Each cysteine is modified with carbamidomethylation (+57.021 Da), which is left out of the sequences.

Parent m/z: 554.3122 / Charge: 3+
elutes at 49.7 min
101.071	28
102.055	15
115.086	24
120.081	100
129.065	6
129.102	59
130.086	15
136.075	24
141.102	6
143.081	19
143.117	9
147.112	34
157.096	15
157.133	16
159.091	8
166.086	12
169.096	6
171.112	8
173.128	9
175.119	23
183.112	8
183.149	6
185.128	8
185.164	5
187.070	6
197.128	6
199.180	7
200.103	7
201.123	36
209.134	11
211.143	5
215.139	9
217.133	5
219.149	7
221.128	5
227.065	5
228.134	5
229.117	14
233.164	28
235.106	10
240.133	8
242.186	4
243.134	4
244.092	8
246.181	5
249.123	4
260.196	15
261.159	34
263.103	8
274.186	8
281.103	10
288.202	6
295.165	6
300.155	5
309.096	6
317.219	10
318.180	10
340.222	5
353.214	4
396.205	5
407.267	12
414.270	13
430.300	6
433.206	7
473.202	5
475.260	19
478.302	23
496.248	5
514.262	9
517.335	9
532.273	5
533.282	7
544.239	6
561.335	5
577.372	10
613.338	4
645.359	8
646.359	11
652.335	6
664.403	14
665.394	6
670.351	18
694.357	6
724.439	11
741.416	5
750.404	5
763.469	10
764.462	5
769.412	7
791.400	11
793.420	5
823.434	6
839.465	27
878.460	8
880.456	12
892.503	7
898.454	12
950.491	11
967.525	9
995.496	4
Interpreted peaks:
ion	m/z
y1 +K	147.112
y2 +I	260.196
y3 +G	317.219
y4 +L	430.300
y5 +S	517.335
y6 +F	664.403
y7 +V	763.469
y8 +E	892.503
b2 +EL	243.134
b4 +RN[Deamidated]	514.262
b5 +V	613.338
b6 +G	670.351
b7 +V	769.412
b8 +E	898.454
y1-H2O	129.102
y1-NH3	130.086
y2-H2O	242.186
b4-H2O	496.248
b4-NH3(2+)	249.123
b6-H2O	652.335
b8-H2O	880.456
a1	102.055
a2	215.139
Imm-F	120.081
Potential peptides: {"ELRN[Deamidated]VGVEVFSLGIK": "almost certain"}
Modified residues: deamidation on N4
Calculated mass: 1659.9196 Da
Explained intensity: 34%
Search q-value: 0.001
Precursor neutral mass: 1659.915 Da

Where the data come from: The sample comes from Homo sapiens. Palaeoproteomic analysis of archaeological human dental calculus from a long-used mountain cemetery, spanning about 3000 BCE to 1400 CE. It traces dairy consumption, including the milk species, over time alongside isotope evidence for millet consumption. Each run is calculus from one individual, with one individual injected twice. The peptides result from digestion with trypsin. Spectra from Q Exactive HF.